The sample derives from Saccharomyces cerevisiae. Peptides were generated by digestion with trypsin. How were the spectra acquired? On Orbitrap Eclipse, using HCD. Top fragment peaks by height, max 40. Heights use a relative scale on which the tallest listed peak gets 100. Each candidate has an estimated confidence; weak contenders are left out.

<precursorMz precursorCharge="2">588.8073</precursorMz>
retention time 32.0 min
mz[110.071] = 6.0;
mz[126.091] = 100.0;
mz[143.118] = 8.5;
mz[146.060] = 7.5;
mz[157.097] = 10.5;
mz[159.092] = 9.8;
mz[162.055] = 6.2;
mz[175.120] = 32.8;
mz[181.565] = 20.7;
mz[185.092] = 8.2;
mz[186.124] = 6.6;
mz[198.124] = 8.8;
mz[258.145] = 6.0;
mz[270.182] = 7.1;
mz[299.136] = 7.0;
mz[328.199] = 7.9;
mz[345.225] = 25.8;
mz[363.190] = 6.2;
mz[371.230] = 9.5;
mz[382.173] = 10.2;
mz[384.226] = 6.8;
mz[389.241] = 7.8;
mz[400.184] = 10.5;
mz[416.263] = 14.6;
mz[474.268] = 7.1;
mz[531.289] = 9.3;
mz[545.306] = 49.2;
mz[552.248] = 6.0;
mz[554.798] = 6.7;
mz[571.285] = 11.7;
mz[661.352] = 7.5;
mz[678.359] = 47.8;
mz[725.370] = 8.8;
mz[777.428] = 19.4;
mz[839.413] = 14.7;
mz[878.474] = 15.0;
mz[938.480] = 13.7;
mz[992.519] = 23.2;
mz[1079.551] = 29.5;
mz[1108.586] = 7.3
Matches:
1. PSNTVFDAK[Acetyl]R (confident, 99%)
Modified residues: acetylation on K9 | Formula: C51H81N15O17 | Error: +5.6 ppm | Intensity explained: 61% | From protein: Heat shock protein SSA1 (SSA1, P10591) | Organism: Saccharomyces cerevisiae | Precursor neutral mass: 1175.600 Da | Specificity: one end was not made by the enzyme | Stretches of unproven order: none
Labelled peaks: 126.091 (Imm-K(ac)-NH3), 678.359 (y5), 175.120 (y1), 1079.551 (y9), 345.225 (y2), 992.519 (y8), 777.428 (y6), 878.474 (y7), 416.263 (y3), 400.184 (b4), 157.097 (a2), 382.173 (b4-H2O), 531.289 (y4), 143.118 (Imm-K(ac)), 185.092 (b2), 328.199 (y2-NH3), 299.136 (b3)